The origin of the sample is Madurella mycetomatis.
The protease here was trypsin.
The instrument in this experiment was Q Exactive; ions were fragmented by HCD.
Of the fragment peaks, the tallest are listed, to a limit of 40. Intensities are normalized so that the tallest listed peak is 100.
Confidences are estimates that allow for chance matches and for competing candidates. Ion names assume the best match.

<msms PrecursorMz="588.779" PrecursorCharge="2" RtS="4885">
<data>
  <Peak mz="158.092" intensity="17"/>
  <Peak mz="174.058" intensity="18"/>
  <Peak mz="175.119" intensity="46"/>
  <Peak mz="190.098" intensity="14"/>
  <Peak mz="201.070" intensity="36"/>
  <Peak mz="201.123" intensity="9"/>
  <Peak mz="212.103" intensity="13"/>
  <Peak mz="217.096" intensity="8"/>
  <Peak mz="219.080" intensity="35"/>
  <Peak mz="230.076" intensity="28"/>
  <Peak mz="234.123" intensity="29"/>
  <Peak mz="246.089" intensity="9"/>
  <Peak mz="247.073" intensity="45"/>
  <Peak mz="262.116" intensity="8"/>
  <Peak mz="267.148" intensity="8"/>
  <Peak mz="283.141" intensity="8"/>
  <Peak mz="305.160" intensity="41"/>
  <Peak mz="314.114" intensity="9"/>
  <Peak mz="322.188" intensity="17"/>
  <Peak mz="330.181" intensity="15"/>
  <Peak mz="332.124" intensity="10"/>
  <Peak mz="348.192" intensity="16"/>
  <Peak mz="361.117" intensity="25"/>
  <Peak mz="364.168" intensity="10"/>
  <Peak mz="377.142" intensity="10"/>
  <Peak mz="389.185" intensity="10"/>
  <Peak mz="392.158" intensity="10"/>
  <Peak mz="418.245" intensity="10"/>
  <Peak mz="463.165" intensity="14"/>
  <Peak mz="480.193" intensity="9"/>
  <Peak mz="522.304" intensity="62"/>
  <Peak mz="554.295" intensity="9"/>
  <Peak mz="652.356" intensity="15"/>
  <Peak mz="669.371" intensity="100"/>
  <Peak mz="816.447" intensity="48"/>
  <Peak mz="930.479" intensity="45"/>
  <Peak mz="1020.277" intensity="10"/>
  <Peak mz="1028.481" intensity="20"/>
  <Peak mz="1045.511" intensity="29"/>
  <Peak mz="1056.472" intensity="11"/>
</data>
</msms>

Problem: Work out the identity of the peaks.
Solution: y5 = 669.371; y4 = 522.304; y6 = 816.447; y1 = 175.119; y7 = 930.479; b2 = 247.073; y2-NH3 = 305.160; a2 = 219.080; y8 = 1045.511; int. DN = 230.076; b3 = 361.117; y8-NH3 = 1028.481; y2 = 322.188; y1-NH3 = 158.092; int. FSL = 348.192; int. FSL-H2O = 330.181; y3-NH3 = 418.245; int. SL = 201.123

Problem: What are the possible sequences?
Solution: MDNFFSLFR
How sure: 99%

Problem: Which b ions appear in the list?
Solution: b2 and b3.

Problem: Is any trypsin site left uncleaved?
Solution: It has none.

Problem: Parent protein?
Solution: UTP--glucose-1-phosphate uridylyltransferase (MMYC01_210161, A0A175VPZ3), residues 75 to 83.

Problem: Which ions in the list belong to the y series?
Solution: y1, y2, y4, y5, y6, y7 and y8.